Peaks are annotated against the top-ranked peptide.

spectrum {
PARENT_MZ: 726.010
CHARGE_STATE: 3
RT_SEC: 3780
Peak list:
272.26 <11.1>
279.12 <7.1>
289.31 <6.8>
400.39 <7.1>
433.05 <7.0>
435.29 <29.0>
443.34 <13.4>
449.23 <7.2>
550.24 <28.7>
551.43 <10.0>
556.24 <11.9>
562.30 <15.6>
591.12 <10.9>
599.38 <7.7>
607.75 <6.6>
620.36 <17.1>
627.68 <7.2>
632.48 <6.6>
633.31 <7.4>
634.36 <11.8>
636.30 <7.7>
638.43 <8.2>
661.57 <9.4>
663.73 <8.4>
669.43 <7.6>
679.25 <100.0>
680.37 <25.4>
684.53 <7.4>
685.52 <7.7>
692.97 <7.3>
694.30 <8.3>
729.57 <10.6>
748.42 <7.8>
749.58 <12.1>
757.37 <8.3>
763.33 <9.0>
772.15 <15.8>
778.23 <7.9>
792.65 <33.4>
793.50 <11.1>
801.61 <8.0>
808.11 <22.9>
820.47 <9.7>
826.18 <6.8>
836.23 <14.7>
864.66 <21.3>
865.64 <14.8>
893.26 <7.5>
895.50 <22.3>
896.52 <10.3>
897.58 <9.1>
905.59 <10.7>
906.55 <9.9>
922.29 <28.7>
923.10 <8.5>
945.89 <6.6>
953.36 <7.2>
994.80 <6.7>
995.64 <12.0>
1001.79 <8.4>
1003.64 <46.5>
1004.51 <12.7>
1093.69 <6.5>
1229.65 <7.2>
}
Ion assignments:
m/z 272.26: y2 +PR
m/z 435.29: y3 +Y
m/z 550.24: y4 +D
m/z 792.65: y6 +IE
m/z 905.59: y7 +L
m/z 772.15: y11^2
m/z 836.23: y12^2 +Q
m/z 864.66: y13^2 +G
m/z 922.29: y14^2 +D
m/z 1003.64: y15^2 +Y
m/z 449.23: b4
m/z 634.36: b6 +GQ
m/z 820.47: b7 +W
m/z 556.24: b9^2 +KY
m/z 636.30: b10^2 +C[Carbamidomethyl]
m/z 692.97: b11^2 +L
m/z 749.58: b12^2 +I
m/z 1001.79: b16^2
m/z 679.25: y5 or y10^2
m/z 551.43: y4 iso1
m/z 793.50: y6 iso1
Candidate: AVYDGQWKYC[Carbamidomethyl]LIEDYPR
Match confidence: confident
Other candidates: none close
Mods: carbamidomethylation on C10 | Elemental formula: C100H142N24O29S | Protein: Epididymal sperm-binding protein 1 (ELSPBP1, Q7YR83) | Position in protein: 57-73 | Species: Sus scrofa | Order not shown by the fragments: A1-V2, K8-Y9

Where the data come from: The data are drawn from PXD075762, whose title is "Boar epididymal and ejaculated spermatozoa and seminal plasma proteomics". Derived from Sus scrofa domesticus. The sample: strain: Pietrain; material: epididymal spermatozoa; health: mature fertile; fraction: gel band 14; extract: SDS extraction, SDS-PAGE in-gel tryptic digest. Protease: trypsin. Fragmentation was carried out by CID, with LTQ Orbitrap Velos as the instrument. The fragment scans are low resolution (about ±0.5 m/z).